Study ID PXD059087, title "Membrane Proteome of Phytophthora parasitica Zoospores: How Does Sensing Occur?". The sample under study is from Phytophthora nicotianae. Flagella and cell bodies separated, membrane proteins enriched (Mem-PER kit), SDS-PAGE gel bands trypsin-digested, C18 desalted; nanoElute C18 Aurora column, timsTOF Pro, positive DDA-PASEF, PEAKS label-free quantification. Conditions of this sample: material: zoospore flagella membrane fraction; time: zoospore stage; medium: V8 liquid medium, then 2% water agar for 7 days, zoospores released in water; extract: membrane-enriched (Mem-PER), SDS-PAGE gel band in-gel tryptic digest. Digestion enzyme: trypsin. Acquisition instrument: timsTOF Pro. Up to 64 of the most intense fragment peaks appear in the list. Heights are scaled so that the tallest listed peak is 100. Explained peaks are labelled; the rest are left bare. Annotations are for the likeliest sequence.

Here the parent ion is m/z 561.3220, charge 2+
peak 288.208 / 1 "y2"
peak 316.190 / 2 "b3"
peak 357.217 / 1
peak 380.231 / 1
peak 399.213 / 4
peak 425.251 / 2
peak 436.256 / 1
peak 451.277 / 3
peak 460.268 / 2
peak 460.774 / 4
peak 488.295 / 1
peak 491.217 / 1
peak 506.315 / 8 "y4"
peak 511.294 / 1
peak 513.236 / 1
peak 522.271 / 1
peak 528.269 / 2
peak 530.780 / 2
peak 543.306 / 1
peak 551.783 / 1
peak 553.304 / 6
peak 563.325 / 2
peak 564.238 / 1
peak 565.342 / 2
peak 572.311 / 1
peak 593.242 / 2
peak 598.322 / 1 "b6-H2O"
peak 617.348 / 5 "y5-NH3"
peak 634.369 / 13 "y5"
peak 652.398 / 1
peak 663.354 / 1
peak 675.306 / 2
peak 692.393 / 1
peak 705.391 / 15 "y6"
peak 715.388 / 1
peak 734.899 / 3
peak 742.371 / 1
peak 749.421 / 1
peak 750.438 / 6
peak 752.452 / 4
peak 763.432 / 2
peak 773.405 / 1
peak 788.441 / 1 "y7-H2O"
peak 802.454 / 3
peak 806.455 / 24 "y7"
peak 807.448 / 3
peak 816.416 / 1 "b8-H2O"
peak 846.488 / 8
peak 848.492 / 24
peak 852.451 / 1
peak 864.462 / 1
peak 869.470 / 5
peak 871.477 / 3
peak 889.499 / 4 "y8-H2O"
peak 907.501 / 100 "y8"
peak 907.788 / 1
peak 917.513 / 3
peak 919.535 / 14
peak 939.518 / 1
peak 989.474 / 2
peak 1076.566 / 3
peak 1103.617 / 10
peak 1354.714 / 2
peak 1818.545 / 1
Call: TITTAQFALR 99%
Mods: none
Theoretical neutral mass: 1120.6241 Da
Matched intensity: 53%
Backbone bonds with an ion: 6 of 9